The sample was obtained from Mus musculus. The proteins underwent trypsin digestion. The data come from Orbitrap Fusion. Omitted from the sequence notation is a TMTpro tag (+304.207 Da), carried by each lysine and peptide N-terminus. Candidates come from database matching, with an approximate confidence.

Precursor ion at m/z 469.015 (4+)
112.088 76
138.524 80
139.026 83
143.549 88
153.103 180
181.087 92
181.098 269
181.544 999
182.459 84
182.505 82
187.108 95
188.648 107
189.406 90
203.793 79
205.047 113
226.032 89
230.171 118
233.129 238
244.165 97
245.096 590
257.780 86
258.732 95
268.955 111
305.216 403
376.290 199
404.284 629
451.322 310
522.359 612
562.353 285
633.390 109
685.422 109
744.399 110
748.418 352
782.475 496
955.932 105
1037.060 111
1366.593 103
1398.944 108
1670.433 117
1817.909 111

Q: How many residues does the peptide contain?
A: A total of 12 residues.

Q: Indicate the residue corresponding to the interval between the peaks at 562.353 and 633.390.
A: The peaks are 71.037 apart, matching alanine (A) with residue mass 71.037.

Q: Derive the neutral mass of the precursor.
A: Computed: 1872.031 Da. Method: (m/z − 1.00728) × 4.

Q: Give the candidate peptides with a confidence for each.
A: VTGADVPM(+15.99)PYAK
Probability: 99%
Other possibilities: none found

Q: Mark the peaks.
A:
- tag ion, 305.216
- a_1, 376.290
- b_1, 404.284
- y_1, 451.322
- y_2, 522.359
- b_3, 562.353
- b_4, 633.390
- y_3, 685.422
- b_5, 748.418
- y_4, 782.475

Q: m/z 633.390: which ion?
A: m/z 633.390, ion b_4, the first 4 residues (VTGA), charge 1+.

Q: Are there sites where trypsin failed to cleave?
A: None present.

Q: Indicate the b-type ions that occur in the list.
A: b1, b3, b4 and b5.

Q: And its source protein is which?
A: Pyruvate dehydrogenase E1 component subunit beta, mitochondrial (Pdhb, Q9D051), residues 325 to 336.